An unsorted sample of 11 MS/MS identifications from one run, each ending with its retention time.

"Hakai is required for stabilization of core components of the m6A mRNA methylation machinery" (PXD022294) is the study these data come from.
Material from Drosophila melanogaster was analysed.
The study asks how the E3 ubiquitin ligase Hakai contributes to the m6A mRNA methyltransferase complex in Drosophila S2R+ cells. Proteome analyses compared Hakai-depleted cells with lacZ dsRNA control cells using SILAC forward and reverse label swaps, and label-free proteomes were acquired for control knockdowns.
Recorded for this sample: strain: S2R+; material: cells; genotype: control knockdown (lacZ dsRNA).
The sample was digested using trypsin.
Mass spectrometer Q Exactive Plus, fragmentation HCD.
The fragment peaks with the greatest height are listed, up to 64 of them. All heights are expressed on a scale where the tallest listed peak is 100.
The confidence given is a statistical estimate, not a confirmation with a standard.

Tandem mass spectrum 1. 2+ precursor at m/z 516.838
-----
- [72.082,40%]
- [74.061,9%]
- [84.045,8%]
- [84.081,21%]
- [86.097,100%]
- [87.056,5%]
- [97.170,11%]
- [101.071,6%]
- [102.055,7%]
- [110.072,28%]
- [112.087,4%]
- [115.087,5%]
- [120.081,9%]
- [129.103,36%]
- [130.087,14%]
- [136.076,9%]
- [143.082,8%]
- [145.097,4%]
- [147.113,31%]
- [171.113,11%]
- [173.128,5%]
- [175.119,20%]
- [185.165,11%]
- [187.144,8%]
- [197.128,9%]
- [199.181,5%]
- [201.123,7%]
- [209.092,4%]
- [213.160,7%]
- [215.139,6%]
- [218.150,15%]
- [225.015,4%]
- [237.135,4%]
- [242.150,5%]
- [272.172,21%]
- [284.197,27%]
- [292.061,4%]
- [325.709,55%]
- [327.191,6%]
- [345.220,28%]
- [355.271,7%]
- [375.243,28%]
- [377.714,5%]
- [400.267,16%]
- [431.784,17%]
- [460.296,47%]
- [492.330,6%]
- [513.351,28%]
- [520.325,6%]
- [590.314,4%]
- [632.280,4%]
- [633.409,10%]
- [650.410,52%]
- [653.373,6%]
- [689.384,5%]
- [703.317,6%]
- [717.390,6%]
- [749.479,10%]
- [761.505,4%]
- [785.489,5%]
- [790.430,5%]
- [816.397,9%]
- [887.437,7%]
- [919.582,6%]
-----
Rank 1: IGLVHLKPR
Confidence: 0.99
Fragment annotation:
mz,ion
72.082,immonium V
84.081,immonium K-NH3
86.097,immonium L/I
110.072,immonium H
112.087,immonium R-NH3
171.113,b2
175.119,y1
185.165,internal-LV-CO
213.160,internal-LV
237.135,internal-VH
272.172,y2
284.197,b3
325.709,y5^2+
375.243,y6^2+
400.267,y3
431.784,y7^2+
460.296,y8^2+
492.330,a5
513.351,y4
520.325,b5
633.409,b6
650.410,y5
749.479,y6
761.505,b7
919.582,y8
RT (min): 70.4

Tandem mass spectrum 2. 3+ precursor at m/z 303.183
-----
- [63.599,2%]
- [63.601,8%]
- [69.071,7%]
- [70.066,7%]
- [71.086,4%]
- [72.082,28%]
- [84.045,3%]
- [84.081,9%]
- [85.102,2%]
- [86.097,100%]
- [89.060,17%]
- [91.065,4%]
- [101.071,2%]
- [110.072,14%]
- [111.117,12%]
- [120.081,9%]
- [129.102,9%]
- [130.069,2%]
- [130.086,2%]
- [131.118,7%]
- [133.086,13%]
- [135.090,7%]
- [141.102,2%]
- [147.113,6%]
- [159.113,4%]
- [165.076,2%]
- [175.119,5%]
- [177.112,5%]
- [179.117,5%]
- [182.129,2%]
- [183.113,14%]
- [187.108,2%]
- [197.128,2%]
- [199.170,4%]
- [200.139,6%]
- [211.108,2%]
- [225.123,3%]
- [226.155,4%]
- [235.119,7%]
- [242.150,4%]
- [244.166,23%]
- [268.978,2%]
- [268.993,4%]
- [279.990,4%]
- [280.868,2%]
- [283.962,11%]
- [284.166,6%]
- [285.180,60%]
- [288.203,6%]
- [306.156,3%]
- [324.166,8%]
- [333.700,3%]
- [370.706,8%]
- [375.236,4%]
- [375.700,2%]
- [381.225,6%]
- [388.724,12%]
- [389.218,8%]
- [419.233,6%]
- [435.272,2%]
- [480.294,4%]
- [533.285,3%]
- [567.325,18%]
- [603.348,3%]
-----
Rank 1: IQVSVHPK
Confidence: 0.99
Fragment annotation:
mz,ion
70.066,immonium P
72.082,immonium V
84.045,immonium Q-NH3
84.081,immonium K-NH3
86.097,immonium L/I
101.071,immonium Q
110.072,immonium H
129.102,y1-H2O
130.086,y1-NH3
147.113,y1
159.113,internal-VS-CO
187.108,internal-VS
225.123,b2-NH3
226.155,y2-H2O
235.119,internal-HP
242.150,b2
244.166,y2
284.166,y5^2+
306.156,internal-SVH-H2O
324.166,internal-SVH
333.700,y6^2+
381.225,y3
388.724,y7-H2O^2+
389.218,y7-NH3^2+
480.294,y4
567.325,y5
RT (min): 45.2

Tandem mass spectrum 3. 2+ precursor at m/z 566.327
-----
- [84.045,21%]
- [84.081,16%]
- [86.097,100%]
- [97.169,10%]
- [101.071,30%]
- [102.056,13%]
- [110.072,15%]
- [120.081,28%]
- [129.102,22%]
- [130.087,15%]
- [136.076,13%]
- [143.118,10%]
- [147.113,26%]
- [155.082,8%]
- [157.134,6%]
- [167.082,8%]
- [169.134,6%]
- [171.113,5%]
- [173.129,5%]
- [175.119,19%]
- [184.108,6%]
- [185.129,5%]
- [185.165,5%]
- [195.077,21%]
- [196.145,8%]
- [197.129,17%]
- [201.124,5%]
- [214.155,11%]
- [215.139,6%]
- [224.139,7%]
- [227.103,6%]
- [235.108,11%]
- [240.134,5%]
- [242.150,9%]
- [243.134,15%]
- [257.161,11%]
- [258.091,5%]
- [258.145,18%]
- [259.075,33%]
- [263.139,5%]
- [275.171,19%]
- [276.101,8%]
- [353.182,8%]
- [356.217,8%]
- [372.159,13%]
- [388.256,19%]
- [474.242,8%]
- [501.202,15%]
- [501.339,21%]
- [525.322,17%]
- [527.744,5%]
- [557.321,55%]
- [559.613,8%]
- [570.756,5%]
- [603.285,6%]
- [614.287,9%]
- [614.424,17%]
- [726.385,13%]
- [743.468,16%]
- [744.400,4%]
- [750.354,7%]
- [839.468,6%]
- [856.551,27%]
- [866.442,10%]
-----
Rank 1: QM(ox)LELLIQK
Confidence: 0.99
Fragment annotation:
mz,ion
84.045,immonium E-H2O
84.081,immonium K-NH3
86.097,immonium L/I
101.071,a1
102.056,immonium E
129.102,y1-H2O
130.087,y1-NH3
147.113,y1
214.155,internal-IQ-CO
215.139,internal-LE-CO
242.150,internal-IQ
243.134,internal-LE
257.161,y2-H2O
258.091,b2-H2O
258.145,y2-NH3
259.075,b2-NH3
275.171,y2
276.101,b2
356.217,internal-LEL
372.159,b3-NH3
388.256,y3
501.202,b4-NH3
501.339,y4
557.321,precursor-H2O^2+
614.287,b5-NH3
614.424,y5
726.385,b6-H2O
743.468,y6
744.400,b6
839.468,b7-H2O
856.551,y7
RT (min): 125.3

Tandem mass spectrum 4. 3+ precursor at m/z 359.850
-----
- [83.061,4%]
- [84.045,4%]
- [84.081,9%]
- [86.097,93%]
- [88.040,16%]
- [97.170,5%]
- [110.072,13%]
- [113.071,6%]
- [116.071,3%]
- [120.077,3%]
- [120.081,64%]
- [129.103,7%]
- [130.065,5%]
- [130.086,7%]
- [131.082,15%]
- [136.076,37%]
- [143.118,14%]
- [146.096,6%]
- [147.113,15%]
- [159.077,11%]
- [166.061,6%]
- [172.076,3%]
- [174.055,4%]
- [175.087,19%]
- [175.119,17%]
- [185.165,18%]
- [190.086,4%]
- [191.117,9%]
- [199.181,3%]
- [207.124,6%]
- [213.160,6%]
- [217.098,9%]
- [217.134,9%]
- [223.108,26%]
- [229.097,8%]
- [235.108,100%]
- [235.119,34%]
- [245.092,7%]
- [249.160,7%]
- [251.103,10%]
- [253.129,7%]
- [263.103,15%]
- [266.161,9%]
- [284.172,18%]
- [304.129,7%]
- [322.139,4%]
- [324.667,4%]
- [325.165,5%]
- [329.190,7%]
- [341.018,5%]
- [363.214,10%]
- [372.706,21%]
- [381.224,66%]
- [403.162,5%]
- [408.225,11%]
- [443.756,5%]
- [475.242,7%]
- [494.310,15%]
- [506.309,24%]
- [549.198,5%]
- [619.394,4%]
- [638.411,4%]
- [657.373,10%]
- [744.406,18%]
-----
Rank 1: DFASYLPHK
Confidence: 0.99
Fragment annotation:
mz,ion
84.081,immonium K-NH3
86.097,immonium L/I
88.040,a1
110.072,immonium H
120.081,immonium F
129.103,y1-H2O
130.086,y1-NH3
131.082,internal-AS-CO
136.076,immonium Y
147.113,y1
159.077,internal-AS
191.117,y3^2+
207.124,internal-PH-CO
223.108,internal-SY-CO
235.108,a2
235.119,internal-PH
245.092,b2-H2O
251.103,internal-SY
263.103,b2
266.161,y2-H2O
284.172,y2
304.129,internal-ASY-H2O
322.139,internal-ASY
329.190,y5^2+
363.214,y3-H2O
372.706,y6^2+
381.224,y3
403.162,b4-H2O
408.225,y7^2+
494.310,y4
657.373,y5
744.406,y6
RT (min): 116.2

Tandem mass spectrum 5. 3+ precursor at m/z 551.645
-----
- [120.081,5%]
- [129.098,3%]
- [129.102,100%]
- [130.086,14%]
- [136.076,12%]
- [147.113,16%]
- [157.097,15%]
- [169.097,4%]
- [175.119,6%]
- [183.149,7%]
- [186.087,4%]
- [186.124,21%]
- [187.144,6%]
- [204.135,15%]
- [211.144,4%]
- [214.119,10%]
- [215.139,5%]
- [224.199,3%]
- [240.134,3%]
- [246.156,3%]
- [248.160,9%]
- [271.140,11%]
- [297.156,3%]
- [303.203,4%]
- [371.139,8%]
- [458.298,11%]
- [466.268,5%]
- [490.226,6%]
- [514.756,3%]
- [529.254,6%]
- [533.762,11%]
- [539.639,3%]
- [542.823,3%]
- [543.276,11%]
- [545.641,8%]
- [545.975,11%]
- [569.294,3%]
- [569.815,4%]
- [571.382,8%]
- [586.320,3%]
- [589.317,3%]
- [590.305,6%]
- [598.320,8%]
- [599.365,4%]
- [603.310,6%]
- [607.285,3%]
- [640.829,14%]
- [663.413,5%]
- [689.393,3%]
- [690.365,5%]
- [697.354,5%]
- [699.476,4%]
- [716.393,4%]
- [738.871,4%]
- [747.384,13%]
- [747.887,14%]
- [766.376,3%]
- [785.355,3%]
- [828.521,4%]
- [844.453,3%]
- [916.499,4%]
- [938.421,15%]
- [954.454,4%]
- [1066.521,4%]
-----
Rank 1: (pyro)-QSEKLQQEKLPLTK
Confidence: 0.99
Fragment annotation:
mz,ion
129.102,y1-H2O
130.086,y1-NH3
147.113,y1
248.160,y2
458.298,y4
542.823,y9^2+
545.641,precursor-H2O^3+
545.975,precursor-NH3^3+
569.294,b5
571.382,y5
589.317,b10-H2O^2+
598.320,b10^2+
599.365,y10^2+
663.413,y11^2+
697.354,b6
699.476,y6
828.521,y7
954.454,b8
Probable co-eluting peptide: GVNVTLKGDANDYVGK/3 at m/z 550.62, with b2 157.097, y2 204.135, b3 271.140, y3 303.203, y4 466.268, y7 766.376, y9 938.421, y10 1066.521
RT (min): 95.6

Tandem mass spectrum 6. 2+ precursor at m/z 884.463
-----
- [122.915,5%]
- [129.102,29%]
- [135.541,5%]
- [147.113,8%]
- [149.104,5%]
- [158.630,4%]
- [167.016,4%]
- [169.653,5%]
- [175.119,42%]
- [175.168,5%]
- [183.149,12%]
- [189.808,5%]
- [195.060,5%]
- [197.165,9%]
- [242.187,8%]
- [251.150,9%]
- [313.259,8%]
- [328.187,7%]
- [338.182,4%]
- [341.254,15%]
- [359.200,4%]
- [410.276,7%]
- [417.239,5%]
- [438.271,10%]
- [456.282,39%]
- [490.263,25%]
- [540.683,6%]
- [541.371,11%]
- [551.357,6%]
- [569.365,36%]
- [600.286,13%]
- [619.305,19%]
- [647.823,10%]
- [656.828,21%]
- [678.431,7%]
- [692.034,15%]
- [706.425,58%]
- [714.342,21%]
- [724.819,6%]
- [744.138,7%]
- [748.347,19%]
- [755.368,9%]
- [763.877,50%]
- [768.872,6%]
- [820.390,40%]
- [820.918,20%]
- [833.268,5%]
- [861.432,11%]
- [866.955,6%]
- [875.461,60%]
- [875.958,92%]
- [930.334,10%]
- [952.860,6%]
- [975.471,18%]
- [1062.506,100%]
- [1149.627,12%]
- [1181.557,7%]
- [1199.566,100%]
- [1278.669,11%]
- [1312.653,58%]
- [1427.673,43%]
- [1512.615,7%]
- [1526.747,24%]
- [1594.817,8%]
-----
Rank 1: KIVDLHSNIEESVER
Confidence: 0.99
Fragment annotation:
mz,ion
175.119,y1
242.187,b2
251.150,internal-LH
313.259,a3
328.187,internal-IVD
338.182,internal-LHS
341.254,b3
438.271,b4-H2O
456.282,b4
490.263,y4
541.371,a5
551.357,b5-H2O
569.365,b5
600.286,y10^2+
619.305,y5
647.823,y11-H2O^2+
656.828,y11^2+
678.431,a6
706.425,b6
714.342,y12^2+
748.347,y6
755.368,y13-NH3^2+
763.877,y13^2+
861.432,y7
875.461,precursor-H2O^2+
875.958,precursor-NH3^2+
975.471,y8
1062.506,y9
1149.627,b10
1181.557,y10-H2O
1199.566,y10
1278.669,b11
1312.653,y11
1427.673,y12
1526.747,y13
RT (min): 98.0

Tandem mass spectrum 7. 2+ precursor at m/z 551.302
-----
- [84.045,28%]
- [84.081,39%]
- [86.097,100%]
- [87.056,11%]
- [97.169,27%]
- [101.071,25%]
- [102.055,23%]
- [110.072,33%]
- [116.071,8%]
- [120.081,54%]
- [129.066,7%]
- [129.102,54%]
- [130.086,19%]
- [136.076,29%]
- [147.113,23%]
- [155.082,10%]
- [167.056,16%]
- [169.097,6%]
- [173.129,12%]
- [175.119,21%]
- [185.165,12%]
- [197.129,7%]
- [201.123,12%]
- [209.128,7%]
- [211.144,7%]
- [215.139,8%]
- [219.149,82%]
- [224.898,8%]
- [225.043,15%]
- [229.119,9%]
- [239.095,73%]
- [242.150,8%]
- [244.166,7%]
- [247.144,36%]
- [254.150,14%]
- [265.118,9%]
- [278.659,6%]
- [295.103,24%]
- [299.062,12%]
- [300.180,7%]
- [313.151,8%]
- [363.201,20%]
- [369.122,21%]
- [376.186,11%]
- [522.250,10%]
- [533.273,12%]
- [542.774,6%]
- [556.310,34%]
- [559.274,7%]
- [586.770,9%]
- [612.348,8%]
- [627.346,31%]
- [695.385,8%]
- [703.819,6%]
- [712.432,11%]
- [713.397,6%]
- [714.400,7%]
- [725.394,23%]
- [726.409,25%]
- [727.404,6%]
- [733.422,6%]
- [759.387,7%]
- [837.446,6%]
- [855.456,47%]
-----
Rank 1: FVEVAPTNPK
Confidence: 0.99
Fragment annotation:
mz,ion
84.045,immonium E-H2O
84.081,immonium K-NH3
87.056,immonium N
102.055,immonium E
120.081,immonium F
129.102,y1-H2O
130.086,y1-NH3
147.113,y1
219.149,a2
244.166,y2
247.144,b2
278.659,y5^2+
313.151,internal-PTN
376.186,b3
556.310,y5
627.346,y6
726.409,y7
837.446,y8-H2O
855.456,y8
RT (min): 76.1

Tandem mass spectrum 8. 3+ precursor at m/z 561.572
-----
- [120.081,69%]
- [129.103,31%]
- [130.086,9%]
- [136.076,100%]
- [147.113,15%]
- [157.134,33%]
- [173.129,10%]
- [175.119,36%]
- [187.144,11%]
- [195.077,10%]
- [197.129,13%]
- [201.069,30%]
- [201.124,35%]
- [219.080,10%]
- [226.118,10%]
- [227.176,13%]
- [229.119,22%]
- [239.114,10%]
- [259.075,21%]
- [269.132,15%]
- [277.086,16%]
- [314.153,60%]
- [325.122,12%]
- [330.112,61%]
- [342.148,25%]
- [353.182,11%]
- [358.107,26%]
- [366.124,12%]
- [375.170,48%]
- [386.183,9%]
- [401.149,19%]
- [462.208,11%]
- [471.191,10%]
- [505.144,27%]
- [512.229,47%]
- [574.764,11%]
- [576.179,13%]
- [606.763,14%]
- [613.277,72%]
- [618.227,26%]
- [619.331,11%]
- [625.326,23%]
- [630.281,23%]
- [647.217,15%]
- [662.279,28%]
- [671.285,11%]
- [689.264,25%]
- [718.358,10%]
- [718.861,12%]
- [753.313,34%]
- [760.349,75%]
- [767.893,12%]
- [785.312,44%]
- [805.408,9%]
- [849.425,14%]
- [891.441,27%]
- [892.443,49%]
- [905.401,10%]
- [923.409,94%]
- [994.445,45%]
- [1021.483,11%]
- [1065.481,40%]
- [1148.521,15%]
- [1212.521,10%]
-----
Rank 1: LC(nem)EM(ox)AAYFTHC(nem)K
Confidence: 0.99
Fragment annotation:
mz,ion
120.081,immonium F
129.103,y1-H2O
130.086,y1-NH3
136.076,immonium Y
147.113,y1
219.080,internal-M(ox)A
239.114,internal-TH
259.075,internal-EM(ox)-H2O
277.086,internal-EM(ox)
314.153,a2
330.112,internal-C(nem)E-CO
342.148,b2
358.107,internal-C(nem)E
366.124,internal-HC(nem)
375.170,y2
386.183,internal-FTH
462.208,y6^2+
471.191,b3
505.144,internal-C(nem)EM(ox)
512.229,y3
574.764,y9-CH4SO^2+
576.179,internal-C(nem)EM(ox)A
606.763,y9^2+
613.277,y4
618.227,b4
662.279,y10-H2O^2+
671.285,y10^2+
689.264,b5
753.313,y11-CH4SO^2+
760.349,y5
785.312,y11^2+
905.401,y6-H2O
923.409,y6
994.445,y7
1065.481,y8
1148.521,y9-CH4SO
1212.521,y9
RT (min): 131.3

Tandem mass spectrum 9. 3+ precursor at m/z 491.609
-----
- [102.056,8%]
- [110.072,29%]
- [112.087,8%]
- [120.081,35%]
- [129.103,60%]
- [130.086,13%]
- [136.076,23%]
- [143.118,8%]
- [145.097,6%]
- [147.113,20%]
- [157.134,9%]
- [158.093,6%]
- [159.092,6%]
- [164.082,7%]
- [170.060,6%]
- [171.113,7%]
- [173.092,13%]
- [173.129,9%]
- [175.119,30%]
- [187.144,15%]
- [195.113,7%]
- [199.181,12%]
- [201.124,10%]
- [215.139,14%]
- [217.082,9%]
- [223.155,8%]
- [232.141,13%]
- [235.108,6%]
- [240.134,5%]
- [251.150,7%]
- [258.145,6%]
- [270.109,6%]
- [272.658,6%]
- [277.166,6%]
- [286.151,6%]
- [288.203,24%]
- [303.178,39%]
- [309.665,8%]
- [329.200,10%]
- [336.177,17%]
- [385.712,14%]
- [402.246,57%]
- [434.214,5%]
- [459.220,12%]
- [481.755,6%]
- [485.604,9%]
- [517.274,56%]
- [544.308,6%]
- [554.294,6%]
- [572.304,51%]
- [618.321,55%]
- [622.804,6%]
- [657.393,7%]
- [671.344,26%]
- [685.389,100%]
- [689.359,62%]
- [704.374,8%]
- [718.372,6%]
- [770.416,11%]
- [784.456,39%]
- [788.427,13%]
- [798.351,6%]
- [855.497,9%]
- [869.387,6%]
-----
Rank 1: SGAKDILVATDVAGR
Confidence: 0.99
Fragment annotation:
mz,ion
112.087,immonium R-NH3
143.118,internal-VA-CO
145.097,internal-AT-CO
158.093,y1-NH3
171.113,internal-VA
173.092,internal-AT
175.119,y1
217.082,internal-TD
232.141,y2
286.151,y3-NH3
303.178,y3
309.665,y6^2+
336.177,y7-H2O^2+
385.712,y8-H2O^2+
402.246,y4
459.220,b5
485.604,precursor-H2O^3+
517.274,y5
544.308,a6
554.294,b6-H2O
572.304,b6
618.321,y6
657.393,a7
671.344,y7-H2O
685.389,b7
689.359,y7
770.416,y8-H2O
784.456,b8
788.427,y8
855.497,b9
RT (min): 104.7

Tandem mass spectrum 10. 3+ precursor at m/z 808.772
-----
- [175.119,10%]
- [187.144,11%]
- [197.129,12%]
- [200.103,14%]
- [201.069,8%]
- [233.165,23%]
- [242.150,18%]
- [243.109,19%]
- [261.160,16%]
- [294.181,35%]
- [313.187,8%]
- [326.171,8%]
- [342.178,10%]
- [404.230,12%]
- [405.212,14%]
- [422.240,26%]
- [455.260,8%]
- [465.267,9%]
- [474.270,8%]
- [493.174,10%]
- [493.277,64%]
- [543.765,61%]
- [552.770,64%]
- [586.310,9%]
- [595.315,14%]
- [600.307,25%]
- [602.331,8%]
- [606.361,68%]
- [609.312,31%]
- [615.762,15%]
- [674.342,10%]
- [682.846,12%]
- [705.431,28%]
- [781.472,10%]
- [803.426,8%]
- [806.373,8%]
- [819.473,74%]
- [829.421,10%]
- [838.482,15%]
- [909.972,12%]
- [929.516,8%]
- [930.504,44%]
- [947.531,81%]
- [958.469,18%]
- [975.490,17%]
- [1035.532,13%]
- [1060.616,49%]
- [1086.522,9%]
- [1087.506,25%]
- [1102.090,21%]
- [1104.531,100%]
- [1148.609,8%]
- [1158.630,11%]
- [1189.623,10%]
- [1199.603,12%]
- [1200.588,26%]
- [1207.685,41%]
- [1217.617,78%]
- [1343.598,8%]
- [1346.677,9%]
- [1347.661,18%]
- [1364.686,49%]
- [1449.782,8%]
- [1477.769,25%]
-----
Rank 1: QAVLRDYEEIFIQNVLAQFK
Confidence: 0.99
Fragment annotation:
mz,ion
200.103,b2
233.165,internal-IF-CO
242.150,internal-IQ
243.109,internal-QN
261.160,internal-IF
294.181,y2
313.187,internal-LAQ
342.178,internal-QNV
404.230,y3-H2O
405.212,y3-NH3
422.240,y3
455.260,internal-IQNV
474.270,y8^2+
493.277,y4
543.765,b9-H2O^2+
552.770,b9^2+
600.307,b10-H2O^2+
606.361,y5
609.312,b10^2+
682.846,b11^2+
705.431,y6
819.473,y7
829.421,b7-NH3
909.972,b15^2+
930.504,y8-NH3
947.531,y8
958.469,b8-NH3
975.490,b8
1060.616,y9
1086.522,b9-H2O
1087.506,b9-NH3
1104.531,b9
1189.623,a10
1199.603,b10-H2O
1200.588,b10-NH3
1207.685,y10
1217.617,b10
1346.677,b11-H2O
1347.661,b11-NH3
1364.686,b11
1449.782,a12
1477.769,b12
RT (min): 215.7

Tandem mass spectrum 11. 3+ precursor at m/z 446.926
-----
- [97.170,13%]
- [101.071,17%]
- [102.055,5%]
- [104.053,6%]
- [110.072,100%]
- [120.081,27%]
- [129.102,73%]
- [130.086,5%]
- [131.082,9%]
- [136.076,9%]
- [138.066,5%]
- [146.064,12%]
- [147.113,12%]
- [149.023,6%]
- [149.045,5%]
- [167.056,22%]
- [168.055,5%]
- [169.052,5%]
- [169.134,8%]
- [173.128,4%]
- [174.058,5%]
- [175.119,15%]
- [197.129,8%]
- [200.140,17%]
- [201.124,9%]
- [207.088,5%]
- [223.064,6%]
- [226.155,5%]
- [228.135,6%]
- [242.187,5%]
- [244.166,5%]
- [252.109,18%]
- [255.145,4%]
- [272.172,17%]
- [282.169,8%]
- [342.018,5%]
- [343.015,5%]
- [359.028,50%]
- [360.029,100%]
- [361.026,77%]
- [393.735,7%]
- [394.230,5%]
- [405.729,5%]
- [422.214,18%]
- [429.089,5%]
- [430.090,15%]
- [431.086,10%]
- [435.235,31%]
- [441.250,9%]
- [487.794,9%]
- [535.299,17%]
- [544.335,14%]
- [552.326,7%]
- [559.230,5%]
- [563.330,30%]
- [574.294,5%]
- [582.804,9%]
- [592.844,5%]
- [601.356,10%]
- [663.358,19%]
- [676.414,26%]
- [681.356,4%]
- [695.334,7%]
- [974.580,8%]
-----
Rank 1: HNIGLQLKYPR
Confidence: 0.99
Fragment annotation:
mz,ion
101.071,immonium Q
110.072,immonium H
136.076,immonium Y
175.119,y1
252.109,b2
255.145,y2-NH3
272.172,y2
282.169,y4^2+
394.230,y6-NH3^2+
422.214,b4
435.235,y3
441.250,precursor-NH3^3+
487.794,y8^2+
535.299,b5
544.335,y9^2+
563.330,y4
592.844,y10-NH3^2+
601.356,y10^2+
663.358,b6
676.414,y5
974.580,y8
RT (min): 93.3